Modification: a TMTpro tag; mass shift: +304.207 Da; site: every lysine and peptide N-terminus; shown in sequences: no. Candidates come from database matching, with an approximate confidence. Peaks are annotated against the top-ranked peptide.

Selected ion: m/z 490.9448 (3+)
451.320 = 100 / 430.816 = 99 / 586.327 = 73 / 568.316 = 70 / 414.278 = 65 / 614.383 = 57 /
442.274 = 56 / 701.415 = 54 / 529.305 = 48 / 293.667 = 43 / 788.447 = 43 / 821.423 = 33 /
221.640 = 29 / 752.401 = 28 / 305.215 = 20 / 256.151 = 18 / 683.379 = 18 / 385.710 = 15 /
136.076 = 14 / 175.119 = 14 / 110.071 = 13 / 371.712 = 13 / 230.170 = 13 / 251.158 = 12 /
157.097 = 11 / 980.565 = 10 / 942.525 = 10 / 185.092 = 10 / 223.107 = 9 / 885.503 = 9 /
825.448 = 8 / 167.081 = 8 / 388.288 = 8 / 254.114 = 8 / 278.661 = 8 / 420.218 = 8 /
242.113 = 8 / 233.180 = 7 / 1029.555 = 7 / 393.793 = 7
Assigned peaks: immonium H 110.071, immonium Y 136.076, PS-CO internal 157.097, PS-H2O internal 167.081, PS internal 185.092, b1++ 221.640, SGP internal 242.113, b2-H2O++ 256.151, b3++ 293.667, cleaved tag 305.215, b5++ 385.710, a1 414.278, b6-H2O++ 420.218, b1 442.274, y1 451.320, b2 529.305, b3-H2O 568.316, b3 586.327, y2 614.383, b4 683.379, y3 701.415, b5-H2O 752.401, y4 788.447, y5 885.503, y6 942.525, y7 1029.555
Best candidate: HSGPSSYK (very strong)
Chemical formula: C53[13C]14H105N13[15N]4O19
Bond coverage: 7 of 7
Source protein: Four and a half LIM domains protein 1 (Fhl1, A2AEX8)
Residues: 6-13
Taxon: Mus musculus

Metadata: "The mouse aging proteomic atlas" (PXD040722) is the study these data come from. Source species: Mus musculus. Experimental condition: strain: C57BL/6J; genotype: wild type; mixed in run: ages 6, 15, 24 and 30 months. Cleaved with trypsin. Measurements were performed with Orbitrap Fusion Lumos as the instrument.